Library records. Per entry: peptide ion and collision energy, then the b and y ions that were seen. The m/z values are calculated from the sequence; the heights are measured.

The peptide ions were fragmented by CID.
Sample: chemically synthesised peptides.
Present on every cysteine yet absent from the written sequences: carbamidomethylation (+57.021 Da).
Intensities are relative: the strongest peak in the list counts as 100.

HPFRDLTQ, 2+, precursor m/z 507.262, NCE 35
147.076 : 2 = y1
235.119 : 25 = b2
248.124 : 3 = y2
327.161 : 1 = b5^2+
361.208 : 1 = y3
383.703 : 2 = b6^2+
434.227 : 11 = b7^2+
438.732 : 100 = y7^2+
476.235 : 3 = y4
632.336 : 4 = y5
653.315 : 4 = b5
766.399 : 3 = b6
779.405 : 32 = y6
867.447 : 4 = b7
876.457 : 51 = y7

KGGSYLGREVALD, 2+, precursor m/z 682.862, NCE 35
243.145 : 3 = b3
247.129 : 3 = y2
330.177 : 1 = b4
410.227 : 3 = b8^2+
417.234 : 1 = y4
474.749 : 5 = b9^2+
493.241 : 4 = b5
518.277 : 3 = y9^2+
524.283 : 30 = b10^2+
546.277 : 21 = y5
559.801 : 59 = b11^2+
561.793 : 7 = y10^2+
590.304 : 9 = y11^2+
606.325 : 11 = b6
616.343 : 100 = b12^2+
618.815 : 5 = y12^2+
663.346 : 6 = b7
702.378 : 6 = y6
759.400 : 24 = y7
819.447 : 6 = b8
872.484 : 15 = y8
948.490 : 6 = b9
1035.547 : 11 = y9
1047.558 : 10 = b10
1118.595 : 10 = b11
1122.579 : 5 = y10
1179.600 : 11 = y11
1236.622 : 38 = y12

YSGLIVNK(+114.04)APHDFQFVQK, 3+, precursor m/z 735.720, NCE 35
251.103 : 8 = b2
261.158 : 1 = y4^2+
275.171 : 3 = y2
308.124 : 15 = b3
325.187 : 2 = y5^2+
374.240 : 3 = y3
421.208 : 32 = b4
456.235 : 3 = y7^2+
521.308 : 7 = y4
524.764 : 25 = y8^2+
530.793 : 2 = b9^2+
534.292 : 30 = b5
573.291 : 25 = y9^2+
608.809 : 48 = y10^2+
633.361 : 22 = b6
647.849 : 4 = b11^2+
649.367 : 6 = y5
705.362 : 5 = b12^2+
729.878 : 3 = y11^2+
747.404 : 3 = b7
778.896 : 16 = b13^2+
786.900 : 67 = y12^2+
796.435 : 10 = y6
836.434 : 6 = y13^2+
842.926 : 2 = b14^2+
892.976 : 100 = y14^2+
911.462 : 9 = y7
916.460 : 4 = b15^2+
949.518 : 23 = y15^2+
965.994 : 6 = b16^2+
978.029 : 35 = y16^2+
989.541 : 16 = b8
1021.545 : 22 = y17^2+
1030.023 : 10 = b17^2+
1048.521 : 2 = y8
1060.579 : 9 = b9
1145.574 : 24 = y9
1216.611 : 5 = y10

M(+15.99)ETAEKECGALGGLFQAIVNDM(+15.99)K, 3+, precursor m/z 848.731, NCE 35
277.085 : 2 = b2
294.148 : 9 = y2
311.647 : 2 = y5^2+
368.189 : 2 = y6^2+
378.133 : 3 = b3
409.175 : 12 = y3
418.179 : 3 = b7^2+
449.170 : 2 = b4
467.737 : 1 = y8^2+
498.194 : 1 = b8^2+
523.218 : 66 = y4
526.705 : 2 = b9^2+
541.271 : 8 = y9^2+
562.223 : 4 = b10^2+
578.213 : 10 = b5
597.813 : 5 = y10^2+
618.765 : 5 = b11^2+
622.286 : 56 = y5
626.324 : 6 = y11^2+
647.276 : 7 = b12^2+
654.834 : 8 = y12^2+
675.787 : 29 = b13^2+
706.308 : 4 = b6
711.376 : 11 = y13^2+
732.329 : 42 = b14^2+
735.371 : 44 = y6
746.895 : 5 = y14^2+
775.406 : 13 = y15^2+
805.863 : 23 = b15^2+
806.408 : 72 = y7
835.350 : 7 = b7
855.421 : 1 = y16^2+
869.892 : 22 = b16^2+
905.411 : 73 = b17^2+
934.466 : 30 = y8
961.953 : 74 = b18^2+
983.990 : 5 = y18^2+
995.381 : 4 = b8
1011.487 : 100 = b19^2+
1048.511 : 6 = y19^2+
1052.402 : 4 = b9
1068.509 : 34 = b20^2+
1081.535 : 40 = y9
1084.030 : 10 = y20^2+
1123.439 : 12 = b10
1126.022 : 15 = b21^2+
1134.554 : 12 = y21^2+
1194.619 : 4 = y10
1199.540 : 14 = b22^2+
1236.524 : 14 = b11
1251.640 : 8 = y11
1293.545 : 7 = b12
1308.662 : 16 = y12
1350.566 : 5 = b13
1421.746 : 2 = y13
1463.651 : 9 = b14
1610.719 : 2 = b15

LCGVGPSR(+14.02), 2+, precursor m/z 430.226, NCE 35
189.135 : 8 = y1
274.122 : 48 = b2
331.143 : 14 = b3
373.219 : 29 = y3
373.684 : 6 = y7^2+
487.233 : 6 = b5
529.309 : 9 = y5
586.331 : 100 = y6
671.318 : 3 = b7
746.361 : 5 = y7

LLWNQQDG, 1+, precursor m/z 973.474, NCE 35
319.125 : 7 = y3
413.255 : 3 = b3
447.183 : 13 = y4
527.298 : 23 = b4
561.226 : 26 = y5
655.356 : 57 = b5
747.306 : 89 = y6
783.415 : 62 = b6
860.390 : 10 = y7
898.442 : 100 = b7

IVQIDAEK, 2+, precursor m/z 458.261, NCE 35
213.160 : 26 = b2
341.218 : 12 = b3
347.193 : 3 = y3
352.185 : 10 = y6^2+
401.719 : 2 = y7^2+
569.329 : 1 = b5
575.304 : 21 = y5
703.362 : 100 = y6
769.409 : 2 = b7
802.430 : 5 = y7

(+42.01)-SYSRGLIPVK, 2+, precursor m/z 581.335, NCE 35
246.181 : 2 = y2
343.234 : 31 = y3
456.318 : 4 = y4
458.748 : 4 = b8^2+
508.282 : 1 = b9^2+
516.814 : 2 = y9^2+
536.246 : 2 = b4
593.268 : 1 = b5
626.424 : 2 = y6
706.352 : 12 = b6
819.436 : 100 = b7
1015.557 : 24 = b9